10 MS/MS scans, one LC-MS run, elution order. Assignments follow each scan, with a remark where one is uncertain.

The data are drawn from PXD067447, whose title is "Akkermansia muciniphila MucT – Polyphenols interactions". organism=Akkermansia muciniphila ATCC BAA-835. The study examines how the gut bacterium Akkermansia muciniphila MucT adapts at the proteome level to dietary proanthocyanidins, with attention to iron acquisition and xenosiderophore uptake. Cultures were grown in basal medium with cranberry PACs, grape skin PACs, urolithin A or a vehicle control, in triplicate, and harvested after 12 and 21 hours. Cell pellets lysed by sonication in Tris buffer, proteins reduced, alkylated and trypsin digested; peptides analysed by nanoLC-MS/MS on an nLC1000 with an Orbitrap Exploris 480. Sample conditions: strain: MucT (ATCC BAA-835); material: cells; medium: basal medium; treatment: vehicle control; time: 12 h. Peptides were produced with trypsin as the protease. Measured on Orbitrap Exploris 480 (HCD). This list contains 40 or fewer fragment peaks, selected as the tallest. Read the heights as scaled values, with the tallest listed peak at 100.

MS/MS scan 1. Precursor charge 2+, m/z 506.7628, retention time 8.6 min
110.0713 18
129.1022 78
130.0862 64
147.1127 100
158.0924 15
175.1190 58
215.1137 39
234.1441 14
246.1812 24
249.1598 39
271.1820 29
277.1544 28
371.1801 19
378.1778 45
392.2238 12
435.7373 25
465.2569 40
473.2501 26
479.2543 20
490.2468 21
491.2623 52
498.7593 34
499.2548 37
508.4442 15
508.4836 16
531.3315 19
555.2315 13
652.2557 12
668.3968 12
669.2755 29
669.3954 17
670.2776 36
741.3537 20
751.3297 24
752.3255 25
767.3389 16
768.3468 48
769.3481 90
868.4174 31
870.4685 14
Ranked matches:
#1 GSSNHANVVK	50%
Assignments:
110.0713: immonium H
129.1022: y1-H2O
130.0862: y1-NH3
147.1127: y1
246.1812: y2
767.3389: b8

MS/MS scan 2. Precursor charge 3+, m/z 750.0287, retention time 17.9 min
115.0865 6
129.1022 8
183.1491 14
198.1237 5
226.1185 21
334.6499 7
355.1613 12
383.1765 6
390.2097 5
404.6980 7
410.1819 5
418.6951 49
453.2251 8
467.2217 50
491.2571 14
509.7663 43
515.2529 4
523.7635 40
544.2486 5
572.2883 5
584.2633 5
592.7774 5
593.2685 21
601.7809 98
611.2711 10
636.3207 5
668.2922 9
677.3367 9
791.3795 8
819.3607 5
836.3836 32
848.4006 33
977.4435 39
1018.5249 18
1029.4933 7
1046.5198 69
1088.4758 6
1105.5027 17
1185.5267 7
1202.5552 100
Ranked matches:
#1 KGC[Propionamide]NHGPAPIPQEGNWTQSR	70%
Assignments:
198.1237: int(PQ-CO)
226.1185: int(PQ)
334.6499: b6^2
355.1613: int(PQE)
383.1765: b7^2
390.2097: y3
410.1819: b8-NH3^2
418.6951: b8^2
467.2217: b9^2
491.2571: y4
515.2529: b10-NH3^2
523.7635: b10^2
544.2486: y9-H2O^2
572.2883: b11^2
592.7774: y10-H2O^2
601.7809: y10^2
611.2711: b5
636.3207: b12^2
668.2922: b6
677.3367: y5
791.3795: y6
819.3607: b8-NH3
836.3836: b8
848.4006: y7
977.4435: y8
1018.5249: a10
1029.4933: b10-NH3
1046.5198: b10
1088.4758: y9-NH3
1105.5027: y9
1185.5267: y10-NH3
1202.5552: y10

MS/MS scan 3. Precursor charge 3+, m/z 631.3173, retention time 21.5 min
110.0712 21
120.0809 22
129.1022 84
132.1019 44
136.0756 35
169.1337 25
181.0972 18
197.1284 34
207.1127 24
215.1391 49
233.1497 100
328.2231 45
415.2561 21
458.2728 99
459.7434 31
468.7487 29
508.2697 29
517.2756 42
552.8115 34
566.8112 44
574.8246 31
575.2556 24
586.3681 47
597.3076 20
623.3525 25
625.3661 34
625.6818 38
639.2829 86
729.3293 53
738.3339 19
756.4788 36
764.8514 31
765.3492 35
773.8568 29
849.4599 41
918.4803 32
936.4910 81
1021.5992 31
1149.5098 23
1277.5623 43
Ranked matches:
#1 YAGASHPHEAQQPTAITL	90%
Precursor mass error: +4.0 ppm | Bonds covered: 6 of 17
Assignments:
110.0712: immonium H
132.1019: y1
136.0756: immonium Y
207.1127: a2
215.1391: y2-H2O
233.1497: y2
328.2231: y3-H2O
575.2556: b11^2
639.2829: b12^2
729.3293: b14-H2O^2
738.3339: b14^2
764.8514: b15-H2O^2
765.3492: b15-NH3^2
773.8568: b15^2
1149.5098: b11
1277.5623: b12

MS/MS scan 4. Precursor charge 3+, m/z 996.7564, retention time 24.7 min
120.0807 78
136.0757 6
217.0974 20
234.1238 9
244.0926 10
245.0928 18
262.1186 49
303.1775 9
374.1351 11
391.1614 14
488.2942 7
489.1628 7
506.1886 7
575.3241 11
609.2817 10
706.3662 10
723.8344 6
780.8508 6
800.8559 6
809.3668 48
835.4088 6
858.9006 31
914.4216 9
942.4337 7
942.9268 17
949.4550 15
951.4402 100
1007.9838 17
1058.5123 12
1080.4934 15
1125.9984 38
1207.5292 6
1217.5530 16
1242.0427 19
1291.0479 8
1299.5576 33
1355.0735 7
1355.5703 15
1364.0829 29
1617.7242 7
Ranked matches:
#1 FNEDCYCT[Dehydrated]IGQVGNTQH[Oxidation]MNEMSGKAGR	25%
#2 FNEDCYCT[Dehydrated]IGQVGNTQHM[Oxidation]NEMSGKAGR	5%
#3 FNEDCYCTIGQVGNT[Dehydrated]QHM[Oxidation]NEMSGKAGR	5%
The fragments leave the site open.
Assignments, assuming the first:
120.0807: immonium F
136.0757: immonium Y
234.1238: a2
244.0926: int(NE)
245.0928: b2-NH3
262.1186: b2
303.1775: y3
374.1351: b3-NH3
391.1614: b3
488.2942: y5
489.1628: b4-NH3
506.1886: b4
575.3241: y6
706.3662: y7
835.4088: y8
949.4550: y9
1080.4934: y10
1242.0427: y23^2
1291.0479: y24-NH3^2
1299.5576: y24^2
1355.0735: y25-H2O^2
1355.5703: y25-NH3^2
1364.0829: y25^2

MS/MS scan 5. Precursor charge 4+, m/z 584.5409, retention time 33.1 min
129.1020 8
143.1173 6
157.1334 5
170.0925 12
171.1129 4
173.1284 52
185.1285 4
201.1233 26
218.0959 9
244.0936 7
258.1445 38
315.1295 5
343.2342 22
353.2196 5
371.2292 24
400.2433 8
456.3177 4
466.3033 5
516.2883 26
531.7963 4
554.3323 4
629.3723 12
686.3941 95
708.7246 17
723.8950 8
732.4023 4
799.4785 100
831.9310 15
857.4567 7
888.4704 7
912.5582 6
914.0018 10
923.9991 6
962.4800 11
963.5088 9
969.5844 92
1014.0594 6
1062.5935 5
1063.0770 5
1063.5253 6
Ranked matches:
#1 NMDQAISEALAKTPGVC[Propionamide]KMEK	35%
Assignments:
129.1020: y1-H2O
218.0959: a2
258.1445: y2-H2O
723.8950: y13^2
831.9310: y15^2
888.4704: y16^2
923.9991: y17^2
962.4800: y8
1063.5253: y9

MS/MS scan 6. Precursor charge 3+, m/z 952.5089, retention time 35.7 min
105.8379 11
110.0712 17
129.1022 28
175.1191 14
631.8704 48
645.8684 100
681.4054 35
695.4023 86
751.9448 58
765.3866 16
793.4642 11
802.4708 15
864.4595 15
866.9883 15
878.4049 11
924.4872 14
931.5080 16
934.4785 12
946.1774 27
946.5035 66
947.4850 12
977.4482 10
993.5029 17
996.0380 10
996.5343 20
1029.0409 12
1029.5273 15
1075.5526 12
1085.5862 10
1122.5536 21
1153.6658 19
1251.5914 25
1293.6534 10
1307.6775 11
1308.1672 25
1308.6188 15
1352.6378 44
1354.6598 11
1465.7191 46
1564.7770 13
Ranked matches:
#1 AAVKSRLEQLGHVLTEEEVNTVFER as its M+1 isotope	90%
Bonds covered: 10 of 24
Assignments:
110.0712: immonium H
175.1191: y1
645.8684: b12^2
695.4023: b13^2
751.9448: b14^2
765.3866: y6
793.4642: b15-H2O^2
802.4708: b15^2
864.4595: y7
866.9883: b16^2
931.5080: b17^2
946.1774: precursor-H2O^3
946.5035: precursor-NH3^3
993.5029: y8
996.0380: b18^2
996.5343: b18^2+i
1122.5536: y9
1153.6658: b11
1251.5914: y10
1352.6378: y11
1465.7191: y12
1564.7770: y13

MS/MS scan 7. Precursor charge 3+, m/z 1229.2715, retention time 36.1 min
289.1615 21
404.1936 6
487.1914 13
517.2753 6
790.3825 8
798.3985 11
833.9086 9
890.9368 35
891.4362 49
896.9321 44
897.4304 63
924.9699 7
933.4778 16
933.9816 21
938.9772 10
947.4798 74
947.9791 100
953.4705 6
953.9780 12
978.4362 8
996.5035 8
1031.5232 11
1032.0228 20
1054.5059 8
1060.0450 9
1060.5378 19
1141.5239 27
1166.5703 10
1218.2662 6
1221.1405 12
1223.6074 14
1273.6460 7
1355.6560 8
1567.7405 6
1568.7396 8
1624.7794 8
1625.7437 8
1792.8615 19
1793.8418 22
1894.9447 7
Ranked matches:
#1 [Delta:H(2)C(2)]-CKNDKRPEILGAEDANLPAGPDTISYTSWLDNR	25%
Assignments:
289.1615: y2
404.1936: y3
487.1914: b4
517.2753: y4
790.3825: y6
798.3985: b14^2
833.9086: b15^2
890.9368: b16^2
891.4362: y7
896.9321: y16^2
897.4304: y16^2+i
938.9772: b17-NH3^2
947.4798: b17^2
947.9791: b17^2+i
953.4705: y17^2
953.9780: y17^2+i
1031.5232: b19^2
1032.0228: b19^2+i
1054.5059: y8
1060.0450: b20^2
1060.5378: b20^2+i
1141.5239: y9
1223.6074: precursor-NH3^3
1355.6560: y11
1567.7405: y13
1568.7396: y13+i
1624.7794: y14
1792.8615: y16

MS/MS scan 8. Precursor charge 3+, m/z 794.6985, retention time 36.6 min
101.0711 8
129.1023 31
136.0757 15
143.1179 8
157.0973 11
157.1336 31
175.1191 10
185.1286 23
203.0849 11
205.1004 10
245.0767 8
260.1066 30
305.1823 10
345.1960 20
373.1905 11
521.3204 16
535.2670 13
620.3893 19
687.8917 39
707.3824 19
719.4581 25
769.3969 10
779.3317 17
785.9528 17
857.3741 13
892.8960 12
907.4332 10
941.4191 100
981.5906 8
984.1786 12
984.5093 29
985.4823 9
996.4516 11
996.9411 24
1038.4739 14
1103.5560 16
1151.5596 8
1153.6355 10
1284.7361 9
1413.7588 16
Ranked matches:
#1 MAGLQPAGVCC[Propionamide]EIMKEDGTMAR	70%
Assignments:
101.0711: immonium Q
175.1191: y1
203.0849: b2
260.1066: b3
345.1960: a4
373.1905: b4
535.2670: y5
779.3317: y7
857.3741: y15^2
892.8960: y16^2
907.4332: y8
941.4191: y17^2
996.4516: y18-H2O^2
996.9411: y18-NH3^2
1038.4739: y9
1151.5596: y10

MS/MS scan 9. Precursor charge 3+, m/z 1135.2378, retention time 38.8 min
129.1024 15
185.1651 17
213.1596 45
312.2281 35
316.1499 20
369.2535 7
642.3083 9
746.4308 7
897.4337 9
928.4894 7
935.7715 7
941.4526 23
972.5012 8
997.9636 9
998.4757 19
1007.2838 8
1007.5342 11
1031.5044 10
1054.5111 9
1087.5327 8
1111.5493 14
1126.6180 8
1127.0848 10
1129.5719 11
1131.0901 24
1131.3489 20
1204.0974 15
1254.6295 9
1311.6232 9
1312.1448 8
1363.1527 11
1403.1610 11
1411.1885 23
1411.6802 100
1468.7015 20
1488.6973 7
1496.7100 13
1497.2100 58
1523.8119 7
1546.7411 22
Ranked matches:
#1 VLVVGNPCNTNALIAMHN[Deamidated]ASGVPSDRFFAMTR	55%
#2 VLVVGNPCNTN[Deamidated]ALIAMHNASGVPSDRFFAMTR	20%
The fragments leave the site open.
Assignments, assuming the first:
185.1651: a2
213.1596: b2
312.2281: b3
369.2535: int(LVVG)
897.4337: y16^2
928.4894: y7
998.4757: y18^2
1031.5044: y29^3
1111.5493: b11
1129.5719: precursor-NH3^3
1204.0974: y22^2
1254.6295: y23^2
1311.6232: y24^2
1363.1527: y25^2
1403.1610: y26-NH3^2
1411.6802: y26^2
1468.7015: y27^2
1488.6973: y28-NH3^2
1497.2100: y28^2
1546.7411: y29^2

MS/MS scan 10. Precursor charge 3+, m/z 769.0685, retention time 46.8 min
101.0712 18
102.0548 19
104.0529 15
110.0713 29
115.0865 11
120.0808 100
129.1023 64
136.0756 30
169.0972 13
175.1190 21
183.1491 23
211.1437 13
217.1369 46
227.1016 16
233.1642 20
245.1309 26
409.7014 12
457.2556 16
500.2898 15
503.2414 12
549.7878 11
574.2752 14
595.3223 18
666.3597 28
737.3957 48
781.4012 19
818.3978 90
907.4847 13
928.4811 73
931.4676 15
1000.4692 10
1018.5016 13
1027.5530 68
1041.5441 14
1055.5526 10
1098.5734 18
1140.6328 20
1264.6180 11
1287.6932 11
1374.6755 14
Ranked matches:
#1 SGISFPEGATAFLVNGN[Ammonia-loss]SSLVVR	20%
#2 SGISFPEGATAFLVN[Ammonia-loss]GNSSLVVR	20%
The fragments leave the site open.
Assignments, assuming the first:
102.0548: immonium E
120.0808: immonium F
175.1190: y1
907.4847: y18^2
928.4811: y9
1000.4692: b11-H2O
1018.5016: b11
1027.5530: y10
1140.6328: y11
1287.6932: y12